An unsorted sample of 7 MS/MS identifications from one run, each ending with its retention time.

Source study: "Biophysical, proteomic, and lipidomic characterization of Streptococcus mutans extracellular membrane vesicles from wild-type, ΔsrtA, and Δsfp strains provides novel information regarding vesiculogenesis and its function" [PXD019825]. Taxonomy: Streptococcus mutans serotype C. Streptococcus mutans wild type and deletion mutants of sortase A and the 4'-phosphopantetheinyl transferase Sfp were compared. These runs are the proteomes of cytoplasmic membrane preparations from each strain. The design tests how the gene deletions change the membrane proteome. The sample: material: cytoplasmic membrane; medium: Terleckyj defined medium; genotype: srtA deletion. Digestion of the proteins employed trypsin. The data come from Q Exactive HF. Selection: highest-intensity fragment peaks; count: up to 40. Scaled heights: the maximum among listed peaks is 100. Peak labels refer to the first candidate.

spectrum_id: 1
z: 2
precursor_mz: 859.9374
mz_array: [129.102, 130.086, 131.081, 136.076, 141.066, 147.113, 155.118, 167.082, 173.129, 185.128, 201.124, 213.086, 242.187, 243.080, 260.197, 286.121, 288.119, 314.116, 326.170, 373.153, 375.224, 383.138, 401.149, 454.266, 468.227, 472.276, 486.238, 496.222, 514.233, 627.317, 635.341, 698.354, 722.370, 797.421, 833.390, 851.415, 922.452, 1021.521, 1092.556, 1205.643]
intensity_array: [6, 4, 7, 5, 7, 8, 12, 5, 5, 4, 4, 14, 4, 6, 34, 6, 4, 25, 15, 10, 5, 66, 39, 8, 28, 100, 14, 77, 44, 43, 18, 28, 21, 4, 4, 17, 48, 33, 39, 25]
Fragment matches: 147.113 y1, 260.197 y2, 375.224 y3, 472.276 y4, 635.341 y5, 722.370 y6, 851.415 y7, 922.452 y8, 1021.521 y9, 1092.556 y10, 1205.643 y11, 243.080 b2, 314.116 b3, 401.149 b4, 514.233 b5, 627.317 b6, 698.354 b7, 797.421 b8, 129.102 y1-H2O, 130.086 y1-NH3, 242.187 y2-H2O, 454.266 y4-H2O, 383.138 b4-H2O, 496.222 b5-H2O, 286.121 a3, 373.153 a4, 486.238 a5, 173.129 SI-CO internal, 185.128 LA internal, 201.124 SI internal, 213.086 PD internal, 288.119 AES internal, 326.170 PDL internal, 136.076 Y immonium
Peptide: (-17.03)-QMASILAVAESYPDLK
Estimated confidence: almost certain
Elution time: 138.9 minutes

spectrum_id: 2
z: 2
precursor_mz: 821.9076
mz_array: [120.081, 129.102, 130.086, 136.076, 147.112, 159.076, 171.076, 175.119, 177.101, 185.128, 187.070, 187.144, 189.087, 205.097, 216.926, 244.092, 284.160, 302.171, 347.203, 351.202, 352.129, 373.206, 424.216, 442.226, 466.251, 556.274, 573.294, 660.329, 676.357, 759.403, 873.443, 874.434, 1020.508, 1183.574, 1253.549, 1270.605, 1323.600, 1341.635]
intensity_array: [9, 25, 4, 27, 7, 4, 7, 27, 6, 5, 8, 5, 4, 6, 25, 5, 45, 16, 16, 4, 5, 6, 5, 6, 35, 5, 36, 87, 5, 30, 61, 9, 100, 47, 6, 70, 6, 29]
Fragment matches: 175.119 y1, 347.203 y3, 573.294 y5, 660.329 y6, 759.403 y7, 873.443 y8, 1020.508 y9, 1183.574 y10, 1270.605 y11, 1341.635 y12, 189.087 b2, 302.171 b3, 373.206 b4, 556.274 y5-NH3, 171.076 b2-H2O, 284.160 b3-H2O, 442.226 b5-H2O, 159.076 AS internal, 185.128 LA internal, 120.081 F immonium, 136.076 Y immonium
Peptide: STLASYFNVSPETAR
Estimated confidence: almost certain
Elution time: 77.7 minutes

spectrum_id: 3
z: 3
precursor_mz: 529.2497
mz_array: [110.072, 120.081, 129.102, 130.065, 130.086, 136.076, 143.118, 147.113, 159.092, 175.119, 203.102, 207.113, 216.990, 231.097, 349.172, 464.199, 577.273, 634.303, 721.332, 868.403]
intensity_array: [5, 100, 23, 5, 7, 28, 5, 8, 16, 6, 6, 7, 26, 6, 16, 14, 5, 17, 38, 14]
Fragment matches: 147.113 y1, 349.172 y3, 464.199 y4, 577.273 y5, 634.303 y6, 721.332 y7, 868.403 y8, 231.097 b2, 129.102 y1-H2O, 130.086 y1-NH3, 203.102 a2, 120.081 F immonium, 159.092 W immonium
Peptide: TEWTSIFSGLDSDK
Estimated confidence: almost certain
Elution time: 102.5 minutes

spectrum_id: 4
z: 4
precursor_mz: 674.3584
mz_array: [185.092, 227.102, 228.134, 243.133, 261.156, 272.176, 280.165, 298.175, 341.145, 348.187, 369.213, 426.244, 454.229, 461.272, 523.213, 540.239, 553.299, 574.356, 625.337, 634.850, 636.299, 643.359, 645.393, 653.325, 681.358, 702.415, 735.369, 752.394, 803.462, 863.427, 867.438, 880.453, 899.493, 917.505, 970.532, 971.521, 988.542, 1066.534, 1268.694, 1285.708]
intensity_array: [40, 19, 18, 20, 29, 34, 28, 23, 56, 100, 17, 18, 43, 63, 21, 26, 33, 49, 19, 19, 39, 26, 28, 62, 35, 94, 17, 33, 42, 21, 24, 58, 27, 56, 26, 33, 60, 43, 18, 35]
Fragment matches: 261.156 y2, 348.187 y3, 461.272 y4, 574.356 y5, 645.393 y6, 702.415 y7, 803.462 y8, 917.505 y9, 988.542 y10, 1285.708 y13, 643.359 y13++, 540.239 b6, 653.325 b7, 752.394 b8, 880.453 b9, 1066.534 b10, 899.493 y9-H2O, 970.532 y10-H2O, 971.521 y10-NH3, 1268.694 y13-NH3, 634.850 y13-NH3++, 523.213 b6-NH3, 636.299 b7-NH3, 735.369 b8-NH3, 863.427 b9-NH3, 185.092 PS internal, 227.102 PE internal, 228.134 NI internal, 243.133 IE internal, 280.165 PSI-H2O internal, 298.175 PSI internal, 341.145 PEN internal, 369.213 PSIA internal, 454.229 PENI internal, 553.299 PENIV internal, 681.358 PENIVQ internal
Peptide: AGAPENIVQWIETPSIANTGALISNK
Estimated confidence: almost certain
Elution time: 123.6 minutes

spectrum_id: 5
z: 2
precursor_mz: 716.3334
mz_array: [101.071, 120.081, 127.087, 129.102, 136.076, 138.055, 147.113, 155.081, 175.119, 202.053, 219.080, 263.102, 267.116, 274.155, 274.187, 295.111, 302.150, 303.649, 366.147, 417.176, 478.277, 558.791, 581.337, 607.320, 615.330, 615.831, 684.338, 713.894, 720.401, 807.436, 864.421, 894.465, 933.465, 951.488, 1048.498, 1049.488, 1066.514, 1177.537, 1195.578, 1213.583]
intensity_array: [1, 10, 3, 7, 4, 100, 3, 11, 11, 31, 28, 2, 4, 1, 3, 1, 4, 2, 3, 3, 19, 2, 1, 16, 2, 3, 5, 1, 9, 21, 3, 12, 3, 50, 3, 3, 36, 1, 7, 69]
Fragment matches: 175.119 y1, 274.187 y2, 478.277 y4, 607.320 y5, 720.401 y6, 807.436 y7, 894.465 y8, 951.488 y9, 1066.514 y10, 1213.583 y11, 219.080 b2, 366.147 b3, 1048.498 y10-H2O, 1049.488 y10-NH3, 1195.578 y11-H2O, 155.081 b2-CH4SO, 302.150 b3-CH4SO, 417.176 b4-CH4SO, 263.102 FD internal, 267.116 M(+15.99)F-CO internal, 295.111 M(+15.99)F internal, 120.081 F immonium
Peptide: AM(+15.99)FDGSSIEGFVR
Estimated confidence: almost certain
Elution time: 75.7 minutes

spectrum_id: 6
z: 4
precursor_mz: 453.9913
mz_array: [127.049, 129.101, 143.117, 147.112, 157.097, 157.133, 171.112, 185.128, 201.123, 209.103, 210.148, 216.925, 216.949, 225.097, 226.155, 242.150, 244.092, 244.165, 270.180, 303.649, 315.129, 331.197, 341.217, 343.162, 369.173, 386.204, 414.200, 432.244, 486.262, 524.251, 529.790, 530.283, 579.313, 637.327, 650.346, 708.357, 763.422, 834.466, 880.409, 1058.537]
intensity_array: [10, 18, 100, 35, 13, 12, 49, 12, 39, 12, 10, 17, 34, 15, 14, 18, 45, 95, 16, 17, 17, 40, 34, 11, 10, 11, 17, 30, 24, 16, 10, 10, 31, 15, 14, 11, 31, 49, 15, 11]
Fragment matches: 147.112 y1, 244.165 y2, 331.197 y3, 432.244 y4, 579.313 y5, 650.346 y6, 763.422 y7, 834.466 y8, 486.262 y9++, 529.790 y10++, 171.112 b2, 343.162 b4, 414.200 b5, 129.101 y1-H2O, 226.155 y2-H2O, 157.097 y3-H2O++, 143.117 a2, 386.204 a5, 157.133 AL-CO internal, 185.128 AL internal, 201.123 LS internal, 209.103 HA internal, 225.097 SH internal, 244.092 GDA internal
Peptide: AVGDALDLSHALAFTSPK
Estimated confidence: almost certain
Elution time: 90.5 minutes

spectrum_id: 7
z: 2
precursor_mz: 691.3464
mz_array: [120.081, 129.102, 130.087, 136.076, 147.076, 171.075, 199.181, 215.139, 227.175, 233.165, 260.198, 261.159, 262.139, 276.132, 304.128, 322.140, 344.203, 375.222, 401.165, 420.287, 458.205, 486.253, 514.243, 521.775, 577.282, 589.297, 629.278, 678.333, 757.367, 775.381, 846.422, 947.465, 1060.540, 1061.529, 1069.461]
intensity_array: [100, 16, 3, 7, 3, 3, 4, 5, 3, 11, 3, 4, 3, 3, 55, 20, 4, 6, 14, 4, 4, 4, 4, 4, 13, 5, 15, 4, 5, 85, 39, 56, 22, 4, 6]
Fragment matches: 262.139 y2, 375.222 y3, 577.282 y5, 678.333 y6, 775.381 y7, 846.422 y8, 947.465 y9, 1060.540 y10, 322.140 b3, 129.102 y1-H2O, 130.087 y1-NH3, 757.367 y7-H2O, 521.775 y10-H2O++, 304.128 b3-H2O, 589.297 b6-H2O, 147.076 a2, 215.139 LT internal, 233.165 FL-CO internal, 261.159 FL internal, 401.165 PTSD internal, 629.278 PTSDLD internal, 120.081 F immonium
Peptide: SSFLTAPTSDLDK
Estimated confidence: almost certain
Elution time: 61.5 minutes